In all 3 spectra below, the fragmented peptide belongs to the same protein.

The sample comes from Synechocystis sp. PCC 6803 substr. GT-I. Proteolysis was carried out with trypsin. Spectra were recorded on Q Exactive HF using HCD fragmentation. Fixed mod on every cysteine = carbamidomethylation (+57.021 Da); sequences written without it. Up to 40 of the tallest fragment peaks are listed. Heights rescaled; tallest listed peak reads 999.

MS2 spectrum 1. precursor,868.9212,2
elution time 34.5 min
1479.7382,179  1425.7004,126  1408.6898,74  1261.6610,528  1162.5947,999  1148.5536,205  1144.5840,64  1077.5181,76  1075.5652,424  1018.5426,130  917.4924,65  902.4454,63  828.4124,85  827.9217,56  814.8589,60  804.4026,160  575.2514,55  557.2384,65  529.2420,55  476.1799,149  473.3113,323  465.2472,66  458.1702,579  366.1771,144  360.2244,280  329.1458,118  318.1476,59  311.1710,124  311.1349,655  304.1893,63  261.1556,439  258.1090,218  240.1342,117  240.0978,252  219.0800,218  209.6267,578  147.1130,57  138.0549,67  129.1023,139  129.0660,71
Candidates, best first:
- EQAM(ox)VSGTEDSILVNK, 99%
Identified fragments: 129.10 is y1-H2O | 147.11 is y1 | 219.08 is int AM(ox) | 240.10 is b2-H2O | 258.11 is b2 | 261.16 is y2 | 311.13 is b3-H2O | 318.15 is int AM(ox)V | 329.15 is b3 | 360.22 is y3 | 458.17 is b4-H2O | 473.31 is y4 | 476.18 is b4 | 557.24 is b5-H2O | 575.25 is b5 | 804.40 is y15++ | 917.49 is y8 | 1018.54 is y9 | 1075.57 is y10 | 1144.58 is y11-H2O | 1162.59 is y11 | 1261.66 is y12 | 1408.69 is y13 | 1479.74 is y14

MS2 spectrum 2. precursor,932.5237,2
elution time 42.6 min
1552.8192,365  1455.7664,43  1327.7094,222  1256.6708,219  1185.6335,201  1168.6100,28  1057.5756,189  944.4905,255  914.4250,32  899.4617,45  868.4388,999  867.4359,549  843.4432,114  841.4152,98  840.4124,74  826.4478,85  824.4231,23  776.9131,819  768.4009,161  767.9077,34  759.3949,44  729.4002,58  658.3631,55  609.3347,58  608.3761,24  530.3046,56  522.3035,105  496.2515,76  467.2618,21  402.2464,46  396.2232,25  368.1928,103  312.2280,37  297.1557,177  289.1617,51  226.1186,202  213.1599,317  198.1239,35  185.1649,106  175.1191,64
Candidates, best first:
- VLVPQAAQLTNAQQLNR, 99%
Identified fragments: 175.12 is y1 | 185.16 is a2 | 198.12 is int PQ-CO | 213.16 is b2 | 226.12 is int PQ | 289.16 is y2 | 297.16 is int PQA | 312.23 is b3 | 368.19 is int PQAA | 396.22 is int VPQA | 402.25 is y3 | 496.25 is int PQAAQ | 530.30 is y4 | 608.38 is b6 | 609.33 is int PQAAQL | 658.36 is y5 | 729.40 is y6 | 767.91 is y14-H2O++ | 768.40 is y14-NH3++ | 776.91 is y14++ | 826.45 is y15++ | 843.44 is y7 | 944.49 is y8 | 1057.58 is y9 | 1168.61 is y10-NH3 | 1185.63 is y10 | 1256.67 is y11 | 1327.71 is y12 | 1455.77 is y13 | 1552.82 is y14

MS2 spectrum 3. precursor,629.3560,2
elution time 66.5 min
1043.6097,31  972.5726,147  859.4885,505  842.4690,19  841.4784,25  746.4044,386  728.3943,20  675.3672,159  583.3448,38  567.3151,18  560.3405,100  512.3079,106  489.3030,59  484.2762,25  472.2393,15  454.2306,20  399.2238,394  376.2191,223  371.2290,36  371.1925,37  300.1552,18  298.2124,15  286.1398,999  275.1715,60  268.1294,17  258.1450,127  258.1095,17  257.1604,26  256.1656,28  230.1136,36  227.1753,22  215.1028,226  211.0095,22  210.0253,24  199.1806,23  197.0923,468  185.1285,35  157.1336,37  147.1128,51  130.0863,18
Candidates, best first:
- (ac)-TAAILADALTQK, 99%
Identified fragments: 130.09 is y1-NH3 | 147.11 is y1 | 157.13 is int AI-CO | 185.13 is int AI | 197.09 is b2-H2O | 199.18 is int IL-CO | 215.10 is b2 | 227.18 is int IL | 230.11 is int TQ | 256.17 is int AAI | 257.16 is y2-H2O | 258.11 is int ADA | 258.15 is a3 | 268.13 is b3-H2O | 275.17 is y2 | 286.14 is b3 | 298.21 is int AIL | 300.16 is int LAD | 371.19 is int LADA | 371.23 is a4 | 376.22 is y3 | 399.22 is b4 | 489.30 is y4 | 512.31 is b5 | 560.34 is y5 | 583.34 is b6 | 675.37 is y6 | 728.39 is y7-H2O | 746.40 is y7 | 841.48 is y8-H2O | 842.47 is y8-NH3 | 859.49 is y8 | 972.57 is y9 | 1043.61 is y10

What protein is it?
Iron-sulfur cluster assembly SufBD family protein slr0076 (slr0076, Q55792).

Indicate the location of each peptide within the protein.
TAAILADALTQK (2-13), EQAMVSGTEDSILVNK (28-43), VLVPQAAQLTNAQQLNR (351-367).

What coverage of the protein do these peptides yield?
Covered: 45 of 453 residues = 10%.